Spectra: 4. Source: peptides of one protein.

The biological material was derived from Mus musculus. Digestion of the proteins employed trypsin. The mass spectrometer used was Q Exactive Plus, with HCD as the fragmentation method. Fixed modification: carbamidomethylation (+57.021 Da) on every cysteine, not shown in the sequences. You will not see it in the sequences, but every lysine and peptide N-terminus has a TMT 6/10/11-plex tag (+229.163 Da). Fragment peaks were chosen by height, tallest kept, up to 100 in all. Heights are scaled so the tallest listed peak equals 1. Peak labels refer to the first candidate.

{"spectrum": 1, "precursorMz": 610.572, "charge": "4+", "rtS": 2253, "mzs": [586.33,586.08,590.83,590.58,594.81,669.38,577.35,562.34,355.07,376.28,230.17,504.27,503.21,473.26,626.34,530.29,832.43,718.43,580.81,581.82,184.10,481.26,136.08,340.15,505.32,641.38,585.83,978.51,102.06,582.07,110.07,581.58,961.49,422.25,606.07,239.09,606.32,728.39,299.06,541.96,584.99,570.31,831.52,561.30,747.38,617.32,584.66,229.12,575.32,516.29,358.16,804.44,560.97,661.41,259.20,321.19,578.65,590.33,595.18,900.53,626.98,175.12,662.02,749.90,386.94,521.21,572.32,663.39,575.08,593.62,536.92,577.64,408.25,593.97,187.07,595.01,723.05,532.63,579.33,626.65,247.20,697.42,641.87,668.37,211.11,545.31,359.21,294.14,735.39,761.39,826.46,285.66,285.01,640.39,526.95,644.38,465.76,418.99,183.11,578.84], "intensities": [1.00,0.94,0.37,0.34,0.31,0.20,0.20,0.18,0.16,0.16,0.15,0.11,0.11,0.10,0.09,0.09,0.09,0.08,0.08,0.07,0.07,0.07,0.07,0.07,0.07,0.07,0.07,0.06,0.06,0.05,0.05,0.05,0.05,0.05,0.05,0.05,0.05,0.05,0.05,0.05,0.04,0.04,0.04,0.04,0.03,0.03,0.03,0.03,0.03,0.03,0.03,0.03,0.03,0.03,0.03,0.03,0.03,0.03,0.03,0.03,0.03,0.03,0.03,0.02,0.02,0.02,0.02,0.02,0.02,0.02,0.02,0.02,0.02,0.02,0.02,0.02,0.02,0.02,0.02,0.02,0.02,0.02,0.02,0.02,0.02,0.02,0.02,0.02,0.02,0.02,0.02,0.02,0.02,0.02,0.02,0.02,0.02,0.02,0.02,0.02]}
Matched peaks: 102.06 (E immonium), 230.17 (cleaved tag), 376.28 (y1), 422.25 (b6(2+)), 465.76 (b7(2+)), 481.26 (b11(3+)), 505.32 (y2), 530.29 (b8(2+)), 536.92 (b12(3+)), 545.31 (y3-NH3), 562.34 (y3), 577.35 (y9-H3PO4(2+)), 586.08 (precursor-H3PO4(4+)), 586.33 (precursor-H3PO4(4+) 13C), 593.62 (b14(3+)), 594.81 (b9(2+)), 606.07 (precursor-H2O(4+)), 606.32 (precursor-NH3(4+)), 626.34 (y9(2+)), 626.65 (b15(3+)), 626.98 (b15(3+) 13C), 640.39 (b4-NH3), 641.87 (y10-H3PO4(2+)), 644.38 (y4-NH3), 661.41 (y4), 697.42 (b5-NH3), 718.43 (y5), 749.90 (y12-H3PO4(2+)), 826.46 (b6-NH3), 831.52 (y6), 900.53 (y7-H3PO4), 978.51 (y17-H3PO4(2+))
Matches:
1. RLGTGESEEPRS(ph)LGVGEK (confidence 99%)

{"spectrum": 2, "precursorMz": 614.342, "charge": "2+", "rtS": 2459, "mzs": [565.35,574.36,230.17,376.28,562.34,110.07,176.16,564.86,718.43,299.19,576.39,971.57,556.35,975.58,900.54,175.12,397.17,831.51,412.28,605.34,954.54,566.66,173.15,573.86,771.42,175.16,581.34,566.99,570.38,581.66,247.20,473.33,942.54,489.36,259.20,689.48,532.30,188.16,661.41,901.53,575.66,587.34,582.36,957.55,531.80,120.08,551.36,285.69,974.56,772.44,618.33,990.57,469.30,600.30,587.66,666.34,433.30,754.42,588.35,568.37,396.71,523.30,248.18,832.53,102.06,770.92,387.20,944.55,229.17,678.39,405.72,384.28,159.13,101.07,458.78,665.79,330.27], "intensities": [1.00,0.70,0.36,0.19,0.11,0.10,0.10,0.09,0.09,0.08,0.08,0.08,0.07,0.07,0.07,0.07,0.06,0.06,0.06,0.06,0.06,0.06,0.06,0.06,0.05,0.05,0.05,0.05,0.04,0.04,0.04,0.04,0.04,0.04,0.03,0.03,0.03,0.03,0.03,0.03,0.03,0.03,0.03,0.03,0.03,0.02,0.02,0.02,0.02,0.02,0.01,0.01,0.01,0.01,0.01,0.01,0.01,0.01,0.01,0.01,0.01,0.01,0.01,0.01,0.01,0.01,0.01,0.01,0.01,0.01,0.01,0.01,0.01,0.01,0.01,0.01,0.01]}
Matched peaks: 102.06 (E immonium), 230.17 (cleaved tag), 376.28 (y1), 397.17 (b1), 412.28 (b2-H3PO4), 469.30 (b3-H3PO4), 562.34 (y3), 565.35 (precursor-H3PO4(2+)), 568.37 (b4-H3PO4), 605.34 (precursor-H2O(2+)), 661.41 (y4), 666.34 (b4), 718.43 (y5), 754.42 (b6-H3PO4), 831.51 (y6)
Matches:
1. S(ph)LGVGEK (confidence 99%)

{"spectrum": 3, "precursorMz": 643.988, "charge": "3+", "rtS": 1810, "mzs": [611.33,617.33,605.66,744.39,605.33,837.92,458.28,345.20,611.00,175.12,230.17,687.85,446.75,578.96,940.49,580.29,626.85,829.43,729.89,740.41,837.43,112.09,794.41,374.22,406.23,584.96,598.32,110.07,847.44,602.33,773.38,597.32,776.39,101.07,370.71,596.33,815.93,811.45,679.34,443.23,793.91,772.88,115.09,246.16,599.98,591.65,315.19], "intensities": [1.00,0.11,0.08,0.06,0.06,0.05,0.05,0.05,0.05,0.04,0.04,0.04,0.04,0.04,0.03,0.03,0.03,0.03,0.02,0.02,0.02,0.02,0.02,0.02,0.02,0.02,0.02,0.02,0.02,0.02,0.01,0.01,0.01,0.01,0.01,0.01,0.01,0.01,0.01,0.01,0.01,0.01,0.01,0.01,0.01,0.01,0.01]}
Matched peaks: 101.07 (Q immonium), 110.07 (H immonium), 112.09 (R-NH3 immonium), 175.12 (y1), 230.17 (cleaved tag), 246.16 (y2), 345.20 (b1), 374.22 (y3), 443.23 (y4-H3PO4), 446.75 (y8-H3PO4(2+)), 458.28 (b2), 580.29 (y5-H3PO4), 611.33 (precursor-H3PO4(3+)), 626.85 (b10(2+)), 687.85 (y13-H3PO4(2+)), 729.89 (b12-H3PO4(2+)), 740.41 (b5), 744.39 (y14-H3PO4(2+)), 793.91 (b13-H3PO4(2+)), 794.41 (b13-H3PO4(2+) 13C), 811.45 (b6), 829.43 (b14-H3PO4(2+)), 940.49 (b7)
Matches:
1. DLPGQAEVGRHS(ph)QAR (confidence 99%)

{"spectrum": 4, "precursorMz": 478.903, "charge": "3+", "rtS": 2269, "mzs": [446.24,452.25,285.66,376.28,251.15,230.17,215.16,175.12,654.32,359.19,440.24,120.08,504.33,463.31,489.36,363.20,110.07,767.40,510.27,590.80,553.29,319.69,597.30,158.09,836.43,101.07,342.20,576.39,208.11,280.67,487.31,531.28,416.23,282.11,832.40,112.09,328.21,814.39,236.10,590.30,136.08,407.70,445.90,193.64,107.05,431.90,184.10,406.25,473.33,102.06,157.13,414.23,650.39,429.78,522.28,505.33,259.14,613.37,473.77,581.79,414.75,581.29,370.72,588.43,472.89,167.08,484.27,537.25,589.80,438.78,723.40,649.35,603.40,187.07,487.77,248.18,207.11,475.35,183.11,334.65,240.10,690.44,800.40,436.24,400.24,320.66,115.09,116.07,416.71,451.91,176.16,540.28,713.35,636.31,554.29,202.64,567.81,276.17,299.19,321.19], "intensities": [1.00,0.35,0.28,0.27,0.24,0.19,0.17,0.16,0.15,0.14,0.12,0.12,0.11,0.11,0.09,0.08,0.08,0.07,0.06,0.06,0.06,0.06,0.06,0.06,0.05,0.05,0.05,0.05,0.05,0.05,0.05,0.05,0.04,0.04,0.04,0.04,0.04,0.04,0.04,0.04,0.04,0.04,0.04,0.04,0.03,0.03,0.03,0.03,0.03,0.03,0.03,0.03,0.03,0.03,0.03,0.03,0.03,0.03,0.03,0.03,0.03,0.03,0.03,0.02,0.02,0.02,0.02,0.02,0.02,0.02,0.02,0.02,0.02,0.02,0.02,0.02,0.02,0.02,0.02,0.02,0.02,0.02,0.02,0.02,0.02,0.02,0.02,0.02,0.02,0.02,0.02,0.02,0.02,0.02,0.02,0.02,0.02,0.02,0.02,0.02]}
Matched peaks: 112.09 (R-NH3 immonium), 120.08 (F immonium), 158.09 (y1-NH3), 175.12 (y1), 193.64 (b1(2+)), 230.17 (cleaved tag), 251.15 (b2(2+)), 259.14 (y2-NH3), 276.17 (y2), 285.66 (b3-H3PO4(2+)), 334.65 (b3(2+)), 342.20 (b4-H3PO4(2+)), 363.20 (y3), 370.72 (b5-H3PO4(2+)), 414.23 (b6-H3PO4(2+)), 446.24 (precursor-H3PO4(3+)), 472.89 (precursor-H2O(3+)), 484.27 (b2-NH3), 487.77 (b7-H3PO4(2+)), 510.27 (y4), 531.28 (b8-H3PO4(2+)), 597.30 (y5), 636.31 (y6-H2O), 654.32 (y6), 767.40 (y7), 836.43 (y8-H3PO4)
Matches:
1. RDS(ph)LGSFSTR (confidence 99%)

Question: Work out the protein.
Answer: 182 kDa tankyrase-1-binding protein (Tnks1bp1, P58871).